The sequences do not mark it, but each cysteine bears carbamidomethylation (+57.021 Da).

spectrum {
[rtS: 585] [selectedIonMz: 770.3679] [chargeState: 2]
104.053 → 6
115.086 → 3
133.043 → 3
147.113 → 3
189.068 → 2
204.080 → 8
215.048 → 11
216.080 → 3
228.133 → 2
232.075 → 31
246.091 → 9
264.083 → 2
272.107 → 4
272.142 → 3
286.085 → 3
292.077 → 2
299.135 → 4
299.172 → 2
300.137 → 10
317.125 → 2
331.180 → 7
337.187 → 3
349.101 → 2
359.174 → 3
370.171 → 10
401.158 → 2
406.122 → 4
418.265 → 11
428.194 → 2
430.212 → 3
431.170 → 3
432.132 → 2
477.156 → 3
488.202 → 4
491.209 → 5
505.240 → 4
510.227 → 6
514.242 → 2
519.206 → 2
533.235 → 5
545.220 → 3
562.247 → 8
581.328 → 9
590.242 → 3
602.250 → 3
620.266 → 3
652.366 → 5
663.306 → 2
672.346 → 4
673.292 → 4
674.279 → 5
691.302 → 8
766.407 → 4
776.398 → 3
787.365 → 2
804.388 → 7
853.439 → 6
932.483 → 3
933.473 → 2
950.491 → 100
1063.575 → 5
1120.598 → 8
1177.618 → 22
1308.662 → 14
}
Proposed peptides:
1) ACMGGLPSNAYSAIK: 99%
Modifications: only the fixed ones
Mass error: -0.6 ppm
Bond coverage: 11 of 14
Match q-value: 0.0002
Labelled peaks: 147.113 y1+ | 418.265 y4+ | 581.328 y5+ | 652.366 y6+ | 766.407 y7+ | 853.439 y8+ | 950.491 y9+ | 1063.575 y10+ | 1120.598 y11+ | 1177.618 y12+ | 1308.662 y13+ | 232.075 b2+ | 477.156 b5+ | 590.242 b6+ | 932.483 y9-H2O+ | 933.473 y9-NH3+ | 204.080 a2+ | 562.247 a6+ | 189.068 internal MG | 228.133 internal GGL | 246.091 internal MGG | 264.083 internal CM-CO | 292.077 internal CM | 299.135 internal PSN | 349.101 internal CMG | 359.174 internal MGGL | 370.171 internal PSNA | 406.122 internal CMGG | 533.235 internal PSNAY | 620.266 internal PSNAYS | 104.053 M immonium | 133.043 C(cam) immonium

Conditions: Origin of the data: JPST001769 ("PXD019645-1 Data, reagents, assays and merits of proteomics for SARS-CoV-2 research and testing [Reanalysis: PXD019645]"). The proteins were cleaved with trypsin. Instrument of acquisition: Orbitrap Fusion Lumos.